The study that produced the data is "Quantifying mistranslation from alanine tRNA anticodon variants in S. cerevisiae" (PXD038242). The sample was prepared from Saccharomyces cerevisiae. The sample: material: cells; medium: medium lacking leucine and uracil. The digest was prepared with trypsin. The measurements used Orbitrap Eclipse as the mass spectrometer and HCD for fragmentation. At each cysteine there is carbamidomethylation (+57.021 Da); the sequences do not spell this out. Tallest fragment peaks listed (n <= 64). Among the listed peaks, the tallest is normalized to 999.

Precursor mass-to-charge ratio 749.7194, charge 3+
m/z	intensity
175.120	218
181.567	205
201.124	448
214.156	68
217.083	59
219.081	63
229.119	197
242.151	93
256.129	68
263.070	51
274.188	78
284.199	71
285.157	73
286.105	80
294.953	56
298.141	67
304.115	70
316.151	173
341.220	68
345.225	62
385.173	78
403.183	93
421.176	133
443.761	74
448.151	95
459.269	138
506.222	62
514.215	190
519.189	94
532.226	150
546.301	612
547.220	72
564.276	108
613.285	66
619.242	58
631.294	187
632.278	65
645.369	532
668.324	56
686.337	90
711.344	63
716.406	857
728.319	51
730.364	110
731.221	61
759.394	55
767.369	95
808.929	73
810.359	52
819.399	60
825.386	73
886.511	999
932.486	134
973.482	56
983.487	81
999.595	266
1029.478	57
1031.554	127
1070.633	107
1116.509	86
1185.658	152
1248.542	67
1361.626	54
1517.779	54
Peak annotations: y_1 +R 175.120, y_2 +V 274.188, y_3 +A 345.225, y_4 +N 459.269, y_5 +S 546.301, y_6 +V 645.369, y_7 +A 716.406, y_8 +K(+42.01) 886.511, y_8^2 443.761, y_9 +I 999.595, y_10 +A 1070.633, y_11 +D 1185.658, y_14 +GQM(+15.99) 1517.779, y_14^2 759.394, y_15^2 +V 808.929, b_2 +DL 229.119, b_3 +S 316.151, b_4 +S 403.183, b_5 +E 532.226, b_6 +V 631.294, b_7 +V 730.364, b_12 1248.542, b_13 +I 1361.626, b_3-H2O 298.141, b_4-H2O 385.173, b_5-H2O 514.215, b_6-H2O 613.285, a_2 201.124, int K(+42.01)A-CO 214.156, int SE 217.083, int K(+42.01)A 242.151, int M(+15.99)D 263.070, int IK(+42.01) 284.199, int VGQ 285.157, int SSE-H2O 286.105, int SSE 304.115, int K(+42.01)AV 341.220, int GQM(+15.99)D 448.151
Matches:
#1 DLSSEVVGQM(+15.99)DAIK(+42.01)AVSNAVR - confident, 99%
Precursor mass error: +6.7 ppm
Explained intensity: 76%
Backbone bonds with an ion: 17 of 20
From protein: Heat shock protein 104 (HSP104, P31539)
Precursor neutral mass: 2246.136 Da